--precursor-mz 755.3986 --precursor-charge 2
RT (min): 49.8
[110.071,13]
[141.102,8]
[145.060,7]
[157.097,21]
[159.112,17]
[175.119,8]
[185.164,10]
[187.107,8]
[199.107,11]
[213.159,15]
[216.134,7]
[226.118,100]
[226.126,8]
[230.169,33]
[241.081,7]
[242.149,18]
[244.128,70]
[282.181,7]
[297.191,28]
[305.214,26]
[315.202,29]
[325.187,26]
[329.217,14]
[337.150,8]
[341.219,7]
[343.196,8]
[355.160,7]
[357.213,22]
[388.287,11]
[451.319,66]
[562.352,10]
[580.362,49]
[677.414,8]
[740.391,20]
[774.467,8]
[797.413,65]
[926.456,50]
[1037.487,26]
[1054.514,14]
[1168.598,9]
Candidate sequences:
- VGSVLQEGC(cam)EK(tmtpro) (99%)
Mods: carbamidomethylation on C9 and a TMTpro tag on K11; Molecular formula: C57[13C]7H109N15[15N]2O22S; Monoisotopic mass: 1508.7829 Da; Mass error: -0.2 ppm; Bond coverage: 9 of 10; From protein: Succinate dehydrogenase [ubiquinone] flavoprotein subunit, mitochondrial (Sdha, Q8K2B3); Species: Mus musculus; Residues the ladder does not order: V1-G2
Explained peaks: 145.060 (internal-GS), 157.097 (b2+), 159.112 (internal-SV-CO), 185.164 (internal-VL-CO), 187.107 (internal-SV), 213.159 (internal-VL), 216.134 (a3+), 226.118 (b3-H2O+), 242.149 (internal-LQ), 244.128 (b3+), 305.214 (tag ion), 315.202 (a4+), 325.187 (b4-H2O+), 341.219 (internal-VLQ), 343.196 (b4+), 357.213 (internal-GSVL), 451.319 (y1+), 562.352 (y2-H2O+), 580.362 (y2+), 740.391 (y3+), 797.413 (y4+), 926.456 (y5+), 1037.487 (y6-NH3+), 1054.514 (y6+)

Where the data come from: The biological source of the sample is Mus musculus. Conditions of this sample: material: chondrocytes; extract: total protein (unenriched); fraction: 03. Cleaved with trypsin. Spectra were acquired on Orbitrap Fusion Lumos.